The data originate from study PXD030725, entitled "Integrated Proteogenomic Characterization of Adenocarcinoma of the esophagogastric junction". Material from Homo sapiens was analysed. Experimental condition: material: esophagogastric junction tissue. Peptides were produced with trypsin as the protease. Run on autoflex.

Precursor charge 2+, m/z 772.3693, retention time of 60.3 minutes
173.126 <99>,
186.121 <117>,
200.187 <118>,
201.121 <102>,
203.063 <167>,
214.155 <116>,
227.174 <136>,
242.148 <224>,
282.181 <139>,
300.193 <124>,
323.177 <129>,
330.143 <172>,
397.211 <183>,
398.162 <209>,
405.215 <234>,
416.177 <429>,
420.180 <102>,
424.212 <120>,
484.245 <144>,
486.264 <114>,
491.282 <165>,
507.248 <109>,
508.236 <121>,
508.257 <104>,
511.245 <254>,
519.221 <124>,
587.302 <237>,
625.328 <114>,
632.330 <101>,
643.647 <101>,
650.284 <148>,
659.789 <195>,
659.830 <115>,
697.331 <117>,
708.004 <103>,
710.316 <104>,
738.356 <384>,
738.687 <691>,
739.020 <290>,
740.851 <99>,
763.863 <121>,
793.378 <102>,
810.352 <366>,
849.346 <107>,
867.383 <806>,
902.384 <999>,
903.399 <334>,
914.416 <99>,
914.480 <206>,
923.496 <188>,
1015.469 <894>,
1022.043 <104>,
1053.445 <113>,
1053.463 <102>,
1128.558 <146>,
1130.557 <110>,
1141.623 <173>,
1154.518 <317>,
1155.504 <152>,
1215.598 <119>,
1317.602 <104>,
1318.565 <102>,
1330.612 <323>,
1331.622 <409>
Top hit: NVDSILEDYANYK [99%]
PTMs: none | Error: +2.5 ppm | Share of listed intensity explained: 33% | Cleavages seen: 6 of 12 | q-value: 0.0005 | Protein match: Mortality factor 4-like protein 1 (MORF4L1, Q9UBU8) | Position in protein: 228-240 | Residues whose order the peaks leave open: N1-V2, E7-A10, N11-K13
Peak assignments:
ion	m/z
a2	186.12
b4-18	398.16
b4	416.18
y3	424.21
y8(2+)	508.24
b5-18	511.25
b6-17	625.33
precursor-17(2+)	763.86
y7	902.38
y8	1015.47
y9	1128.56
y10	1215.60
y11	1330.61
y11+i	1331.62